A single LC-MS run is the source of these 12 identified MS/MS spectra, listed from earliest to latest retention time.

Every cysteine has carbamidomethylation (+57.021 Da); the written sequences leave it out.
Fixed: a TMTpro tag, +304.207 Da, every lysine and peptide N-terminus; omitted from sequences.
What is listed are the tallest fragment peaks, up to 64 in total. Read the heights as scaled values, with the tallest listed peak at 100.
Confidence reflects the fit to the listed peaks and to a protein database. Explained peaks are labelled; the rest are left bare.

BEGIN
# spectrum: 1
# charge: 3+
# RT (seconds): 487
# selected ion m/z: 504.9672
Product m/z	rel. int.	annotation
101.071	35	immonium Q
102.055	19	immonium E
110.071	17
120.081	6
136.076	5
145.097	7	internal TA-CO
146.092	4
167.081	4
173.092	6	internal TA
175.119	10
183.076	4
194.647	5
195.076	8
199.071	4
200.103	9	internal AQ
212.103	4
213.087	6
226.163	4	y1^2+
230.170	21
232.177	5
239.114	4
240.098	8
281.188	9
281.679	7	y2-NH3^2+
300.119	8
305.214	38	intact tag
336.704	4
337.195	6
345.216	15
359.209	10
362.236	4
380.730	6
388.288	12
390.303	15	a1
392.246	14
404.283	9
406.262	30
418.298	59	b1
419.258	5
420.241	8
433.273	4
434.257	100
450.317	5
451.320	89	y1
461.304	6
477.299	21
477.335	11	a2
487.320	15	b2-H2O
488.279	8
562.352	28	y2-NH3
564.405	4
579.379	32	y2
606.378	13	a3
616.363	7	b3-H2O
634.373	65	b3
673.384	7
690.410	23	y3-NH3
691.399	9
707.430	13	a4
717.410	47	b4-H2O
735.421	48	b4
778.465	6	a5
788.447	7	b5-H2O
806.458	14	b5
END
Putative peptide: ISETAQQK
Assignment confidence: 99%

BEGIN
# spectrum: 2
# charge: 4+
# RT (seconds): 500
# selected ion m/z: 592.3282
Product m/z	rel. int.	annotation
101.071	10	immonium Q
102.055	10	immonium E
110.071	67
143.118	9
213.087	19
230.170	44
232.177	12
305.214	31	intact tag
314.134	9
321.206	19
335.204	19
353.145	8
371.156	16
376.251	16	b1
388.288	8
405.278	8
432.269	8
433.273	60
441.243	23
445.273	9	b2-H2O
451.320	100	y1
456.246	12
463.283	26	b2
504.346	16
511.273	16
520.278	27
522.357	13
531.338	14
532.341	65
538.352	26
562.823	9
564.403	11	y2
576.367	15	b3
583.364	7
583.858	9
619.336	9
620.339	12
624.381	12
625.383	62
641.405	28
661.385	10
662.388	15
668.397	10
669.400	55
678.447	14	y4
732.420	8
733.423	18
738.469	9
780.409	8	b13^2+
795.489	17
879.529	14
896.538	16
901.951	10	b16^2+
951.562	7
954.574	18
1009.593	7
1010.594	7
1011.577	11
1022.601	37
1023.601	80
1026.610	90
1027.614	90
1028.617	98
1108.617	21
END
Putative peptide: ASLQSGSRPGQEGEGGLK
Assignment confidence: 90%

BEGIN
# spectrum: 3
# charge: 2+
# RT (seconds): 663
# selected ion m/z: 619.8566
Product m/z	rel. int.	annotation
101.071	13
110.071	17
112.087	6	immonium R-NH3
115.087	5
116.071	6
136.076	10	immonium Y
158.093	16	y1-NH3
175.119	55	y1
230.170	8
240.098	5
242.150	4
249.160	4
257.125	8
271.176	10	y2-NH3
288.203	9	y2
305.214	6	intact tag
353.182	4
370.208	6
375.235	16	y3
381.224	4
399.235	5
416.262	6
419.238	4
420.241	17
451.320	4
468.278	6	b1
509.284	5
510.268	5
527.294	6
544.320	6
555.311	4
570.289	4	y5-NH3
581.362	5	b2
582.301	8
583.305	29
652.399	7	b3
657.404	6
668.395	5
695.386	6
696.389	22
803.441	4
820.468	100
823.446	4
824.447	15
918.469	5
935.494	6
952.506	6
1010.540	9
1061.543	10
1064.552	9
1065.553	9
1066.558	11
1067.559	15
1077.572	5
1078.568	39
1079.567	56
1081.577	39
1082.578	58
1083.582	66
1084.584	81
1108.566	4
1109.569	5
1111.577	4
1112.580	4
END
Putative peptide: YIAPDSIR
Assignment confidence: 90%

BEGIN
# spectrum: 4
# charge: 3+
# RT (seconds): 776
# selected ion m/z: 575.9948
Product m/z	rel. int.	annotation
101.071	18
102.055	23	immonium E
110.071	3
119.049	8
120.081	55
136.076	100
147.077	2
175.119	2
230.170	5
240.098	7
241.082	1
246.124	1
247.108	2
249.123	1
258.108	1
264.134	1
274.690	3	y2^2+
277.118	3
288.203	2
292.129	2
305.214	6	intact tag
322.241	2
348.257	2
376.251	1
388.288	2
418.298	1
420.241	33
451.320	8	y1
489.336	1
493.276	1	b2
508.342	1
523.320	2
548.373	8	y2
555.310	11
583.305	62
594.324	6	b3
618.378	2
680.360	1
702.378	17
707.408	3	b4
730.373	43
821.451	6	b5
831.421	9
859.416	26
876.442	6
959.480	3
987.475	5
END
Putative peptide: MGTLNVEEPK
Assignment confidence: 90%

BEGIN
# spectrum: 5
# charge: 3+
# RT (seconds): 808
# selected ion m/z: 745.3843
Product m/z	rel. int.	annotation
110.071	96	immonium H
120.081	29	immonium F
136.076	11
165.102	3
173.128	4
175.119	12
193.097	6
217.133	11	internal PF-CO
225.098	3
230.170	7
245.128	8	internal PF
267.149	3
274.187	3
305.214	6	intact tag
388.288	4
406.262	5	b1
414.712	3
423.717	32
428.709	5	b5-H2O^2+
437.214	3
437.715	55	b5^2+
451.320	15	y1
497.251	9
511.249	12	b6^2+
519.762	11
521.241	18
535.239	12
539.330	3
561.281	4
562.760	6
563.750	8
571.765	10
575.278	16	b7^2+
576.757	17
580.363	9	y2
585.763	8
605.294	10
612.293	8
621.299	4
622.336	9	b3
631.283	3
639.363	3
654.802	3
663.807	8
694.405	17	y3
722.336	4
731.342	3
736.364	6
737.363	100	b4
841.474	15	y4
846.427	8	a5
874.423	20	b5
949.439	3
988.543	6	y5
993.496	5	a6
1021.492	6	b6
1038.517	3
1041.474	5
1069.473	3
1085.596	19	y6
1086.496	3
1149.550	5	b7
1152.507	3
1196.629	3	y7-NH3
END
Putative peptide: TSEDHFQPFFNEK
Assignment confidence: 99%

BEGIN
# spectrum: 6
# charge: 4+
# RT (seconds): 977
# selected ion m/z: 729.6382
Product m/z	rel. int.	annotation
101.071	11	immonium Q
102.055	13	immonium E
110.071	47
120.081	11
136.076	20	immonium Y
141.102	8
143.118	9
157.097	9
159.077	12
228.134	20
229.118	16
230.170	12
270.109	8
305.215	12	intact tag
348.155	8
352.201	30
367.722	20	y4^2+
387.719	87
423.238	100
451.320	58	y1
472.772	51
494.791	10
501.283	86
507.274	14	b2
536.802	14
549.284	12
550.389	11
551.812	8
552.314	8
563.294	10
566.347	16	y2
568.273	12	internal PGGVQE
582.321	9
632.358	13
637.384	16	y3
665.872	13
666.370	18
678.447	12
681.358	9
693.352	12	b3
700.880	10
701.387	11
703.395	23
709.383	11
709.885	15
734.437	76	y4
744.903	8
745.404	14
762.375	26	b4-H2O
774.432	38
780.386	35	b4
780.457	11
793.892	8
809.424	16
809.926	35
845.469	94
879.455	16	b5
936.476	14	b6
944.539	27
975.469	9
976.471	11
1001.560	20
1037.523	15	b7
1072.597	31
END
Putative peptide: SDWSVGTPGGVQEITYTVPADK
Assignment confidence: 90%

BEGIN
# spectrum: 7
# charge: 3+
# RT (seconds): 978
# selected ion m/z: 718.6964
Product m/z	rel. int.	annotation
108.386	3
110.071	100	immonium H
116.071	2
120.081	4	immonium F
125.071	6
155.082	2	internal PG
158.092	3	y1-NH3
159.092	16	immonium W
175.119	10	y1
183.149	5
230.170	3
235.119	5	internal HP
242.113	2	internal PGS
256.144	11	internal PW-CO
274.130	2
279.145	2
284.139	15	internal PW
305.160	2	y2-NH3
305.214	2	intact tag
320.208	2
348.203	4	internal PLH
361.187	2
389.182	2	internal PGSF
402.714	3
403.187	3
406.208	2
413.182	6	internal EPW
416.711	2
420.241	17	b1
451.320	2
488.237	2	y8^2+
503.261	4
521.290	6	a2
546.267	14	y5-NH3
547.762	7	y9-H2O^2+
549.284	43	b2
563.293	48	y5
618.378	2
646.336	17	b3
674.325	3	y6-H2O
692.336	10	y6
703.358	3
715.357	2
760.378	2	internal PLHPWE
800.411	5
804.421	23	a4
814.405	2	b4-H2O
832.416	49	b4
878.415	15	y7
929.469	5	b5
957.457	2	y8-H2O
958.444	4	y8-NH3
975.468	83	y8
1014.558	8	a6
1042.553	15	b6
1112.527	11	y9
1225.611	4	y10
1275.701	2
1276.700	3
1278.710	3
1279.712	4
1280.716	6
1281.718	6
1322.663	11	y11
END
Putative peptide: DEPWPLHPWEPGSFR
Assignment confidence: 99%

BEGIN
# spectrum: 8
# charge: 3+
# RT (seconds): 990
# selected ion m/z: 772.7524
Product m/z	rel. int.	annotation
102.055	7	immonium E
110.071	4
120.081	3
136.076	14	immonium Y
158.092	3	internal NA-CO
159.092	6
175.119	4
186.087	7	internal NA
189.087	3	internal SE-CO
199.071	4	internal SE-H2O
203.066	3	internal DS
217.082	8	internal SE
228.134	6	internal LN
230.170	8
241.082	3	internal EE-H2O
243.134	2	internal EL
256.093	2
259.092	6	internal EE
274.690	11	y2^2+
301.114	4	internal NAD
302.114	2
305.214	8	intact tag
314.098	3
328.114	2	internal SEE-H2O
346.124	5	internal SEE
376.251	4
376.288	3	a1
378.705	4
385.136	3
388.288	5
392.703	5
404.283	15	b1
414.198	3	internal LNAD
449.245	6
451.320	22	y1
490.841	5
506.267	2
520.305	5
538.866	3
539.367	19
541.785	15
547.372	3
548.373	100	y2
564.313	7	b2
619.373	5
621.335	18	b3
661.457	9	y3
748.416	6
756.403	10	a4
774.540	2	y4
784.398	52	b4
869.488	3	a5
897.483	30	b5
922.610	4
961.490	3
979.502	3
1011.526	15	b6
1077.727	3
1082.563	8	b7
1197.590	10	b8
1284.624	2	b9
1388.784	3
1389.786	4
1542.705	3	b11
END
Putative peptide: VCGYLNADSEELLPK
Assignment confidence: 99%

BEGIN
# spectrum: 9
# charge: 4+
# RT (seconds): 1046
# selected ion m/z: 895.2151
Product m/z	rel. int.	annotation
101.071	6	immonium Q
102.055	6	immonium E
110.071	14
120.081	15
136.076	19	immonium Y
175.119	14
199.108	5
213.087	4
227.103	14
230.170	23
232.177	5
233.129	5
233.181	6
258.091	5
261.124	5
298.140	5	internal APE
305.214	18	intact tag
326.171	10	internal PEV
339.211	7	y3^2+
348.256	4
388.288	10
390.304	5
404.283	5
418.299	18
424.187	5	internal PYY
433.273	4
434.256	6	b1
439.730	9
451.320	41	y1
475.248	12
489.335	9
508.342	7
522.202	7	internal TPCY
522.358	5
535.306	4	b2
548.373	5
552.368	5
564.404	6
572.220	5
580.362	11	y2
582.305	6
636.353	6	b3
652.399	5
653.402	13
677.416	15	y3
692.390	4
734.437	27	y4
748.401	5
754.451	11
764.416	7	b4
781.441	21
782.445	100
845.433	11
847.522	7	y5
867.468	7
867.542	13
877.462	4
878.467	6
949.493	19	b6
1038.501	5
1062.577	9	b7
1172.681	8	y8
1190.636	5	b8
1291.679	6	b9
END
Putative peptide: ETTQNALQTPCYTPYYVAPEVLGPEK
Assignment confidence: 99%

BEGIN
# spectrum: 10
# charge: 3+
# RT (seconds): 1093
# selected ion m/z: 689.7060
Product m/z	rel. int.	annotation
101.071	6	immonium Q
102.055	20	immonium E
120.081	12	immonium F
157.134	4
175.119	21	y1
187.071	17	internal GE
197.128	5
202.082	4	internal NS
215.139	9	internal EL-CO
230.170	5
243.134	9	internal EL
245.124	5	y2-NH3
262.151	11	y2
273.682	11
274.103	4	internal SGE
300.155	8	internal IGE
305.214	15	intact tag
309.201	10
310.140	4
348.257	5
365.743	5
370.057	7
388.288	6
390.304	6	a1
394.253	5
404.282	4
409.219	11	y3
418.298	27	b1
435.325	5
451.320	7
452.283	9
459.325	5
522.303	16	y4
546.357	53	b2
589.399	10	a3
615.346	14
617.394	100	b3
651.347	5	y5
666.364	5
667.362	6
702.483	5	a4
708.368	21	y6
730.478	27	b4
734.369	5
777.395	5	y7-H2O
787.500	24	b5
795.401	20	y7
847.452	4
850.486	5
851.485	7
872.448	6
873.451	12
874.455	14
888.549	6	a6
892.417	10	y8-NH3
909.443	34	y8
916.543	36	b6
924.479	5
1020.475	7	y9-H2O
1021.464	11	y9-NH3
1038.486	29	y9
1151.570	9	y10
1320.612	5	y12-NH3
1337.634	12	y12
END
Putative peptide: LQAIGELENSGELFSR
Assignment confidence: 99%

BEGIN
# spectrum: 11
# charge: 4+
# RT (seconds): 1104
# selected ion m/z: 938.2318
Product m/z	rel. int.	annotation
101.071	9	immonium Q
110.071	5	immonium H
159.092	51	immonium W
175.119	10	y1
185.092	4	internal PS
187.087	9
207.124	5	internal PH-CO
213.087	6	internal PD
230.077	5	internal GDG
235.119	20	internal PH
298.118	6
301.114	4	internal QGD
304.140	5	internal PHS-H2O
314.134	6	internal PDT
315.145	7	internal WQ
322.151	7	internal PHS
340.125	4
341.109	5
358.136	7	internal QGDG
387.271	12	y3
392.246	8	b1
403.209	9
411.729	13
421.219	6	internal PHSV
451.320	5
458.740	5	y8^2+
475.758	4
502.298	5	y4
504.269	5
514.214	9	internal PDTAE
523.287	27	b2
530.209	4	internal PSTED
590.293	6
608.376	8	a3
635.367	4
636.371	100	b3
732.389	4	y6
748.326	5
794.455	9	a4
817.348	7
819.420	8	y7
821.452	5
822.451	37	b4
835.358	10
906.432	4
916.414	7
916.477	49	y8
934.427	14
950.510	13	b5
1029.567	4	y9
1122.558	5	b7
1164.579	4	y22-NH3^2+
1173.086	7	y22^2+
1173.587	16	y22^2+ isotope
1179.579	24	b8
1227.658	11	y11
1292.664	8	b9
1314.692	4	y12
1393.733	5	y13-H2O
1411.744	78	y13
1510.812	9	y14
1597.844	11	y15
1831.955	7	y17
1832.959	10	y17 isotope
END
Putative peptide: SMLWQGDGLLPDTAEPHSVPSPTLPSTEDVIR
Assignment confidence: 99%

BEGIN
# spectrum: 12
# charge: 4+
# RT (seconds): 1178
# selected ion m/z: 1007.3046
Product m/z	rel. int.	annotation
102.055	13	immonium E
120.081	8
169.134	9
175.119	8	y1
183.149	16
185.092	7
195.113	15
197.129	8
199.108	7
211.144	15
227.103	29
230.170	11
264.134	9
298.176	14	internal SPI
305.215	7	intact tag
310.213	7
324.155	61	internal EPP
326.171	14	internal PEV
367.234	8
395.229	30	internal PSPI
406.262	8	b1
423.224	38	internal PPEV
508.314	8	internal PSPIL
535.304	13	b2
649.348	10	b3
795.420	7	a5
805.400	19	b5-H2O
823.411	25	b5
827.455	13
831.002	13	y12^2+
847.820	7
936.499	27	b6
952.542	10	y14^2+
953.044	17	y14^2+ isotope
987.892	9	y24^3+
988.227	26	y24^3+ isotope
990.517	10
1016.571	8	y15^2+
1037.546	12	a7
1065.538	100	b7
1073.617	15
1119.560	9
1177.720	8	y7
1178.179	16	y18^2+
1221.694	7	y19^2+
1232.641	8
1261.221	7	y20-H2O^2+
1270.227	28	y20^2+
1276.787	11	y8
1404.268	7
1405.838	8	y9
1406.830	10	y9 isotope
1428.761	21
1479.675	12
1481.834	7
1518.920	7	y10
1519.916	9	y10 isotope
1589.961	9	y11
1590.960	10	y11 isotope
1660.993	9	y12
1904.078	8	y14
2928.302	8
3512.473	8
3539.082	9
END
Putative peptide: TENSSLEPPEVPSPILQNEAALEVLQESIKR
Assignment confidence: 99%

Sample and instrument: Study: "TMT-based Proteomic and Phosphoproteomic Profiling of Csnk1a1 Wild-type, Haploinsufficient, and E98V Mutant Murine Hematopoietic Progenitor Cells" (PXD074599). Organism(s): Mus musculus. SDS lysis, PAC/SP3 Lys-C/trypsin digestion, TMTpro 16-plex labelling and pooling, Ti-IMAC phosphoenrichment, high-pH fractionation (46 proteome or 12 phospho fractions), Evosep One 60 SPD, Orbitrap Exploris 480 positive Top10 DDA with HCD. Sample conditions: material: hematopoietic progenitor cells; extract: total proteome; mixed genotypes: Csnk1a1 wild type, heterozygous floxed, haploinsufficient, E98V mutant; fraction: 28. Proteins were subjected to digestion with trypsin. Measured on Orbitrap Exploris 480 (HCD).